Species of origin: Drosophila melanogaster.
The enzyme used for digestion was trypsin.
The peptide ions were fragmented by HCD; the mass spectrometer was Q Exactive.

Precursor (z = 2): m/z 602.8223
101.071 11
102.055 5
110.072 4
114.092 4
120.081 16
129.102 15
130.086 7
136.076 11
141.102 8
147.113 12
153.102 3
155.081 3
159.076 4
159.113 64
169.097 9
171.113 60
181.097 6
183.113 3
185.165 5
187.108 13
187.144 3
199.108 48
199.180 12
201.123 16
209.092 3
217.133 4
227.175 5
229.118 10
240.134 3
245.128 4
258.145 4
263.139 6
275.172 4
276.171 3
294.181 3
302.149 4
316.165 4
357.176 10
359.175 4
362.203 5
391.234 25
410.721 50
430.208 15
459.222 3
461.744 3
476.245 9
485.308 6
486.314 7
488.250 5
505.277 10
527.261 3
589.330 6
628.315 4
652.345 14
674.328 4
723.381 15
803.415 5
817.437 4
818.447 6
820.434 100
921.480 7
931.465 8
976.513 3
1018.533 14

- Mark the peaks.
  imm(F) 120.08, y1-H2O 129.10, y1-NH3 130.09, y1 147.11, a2 159.11, b2-H2O 169.10, PT-CO internal 171.11, PT-H2O internal 181.10, b2 187.11, PT internal 199.11, PF-CO internal 217.13, PF internal 245.13, y2-H2O 276.17, y2 294.18, PAF internal 316.17, y3 391.23, y7 2+ 410.72, PAFN internal 430.21, y4-NH3 488.25, y4 505.28, PAFNP internal 527.26, y5 652.35, PAFNPF internal 674.33, y6 723.38, y7-NH3 803.42, y7 820.43, y8 921.48, y9 1018.53

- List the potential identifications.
  SVPTPAFNPFK
Confidence: 0.99

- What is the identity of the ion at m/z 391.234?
  Peak at m/z 391.234, assigned y3: the last 3 residues (PFK), charge 1+.

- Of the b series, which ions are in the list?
  b2.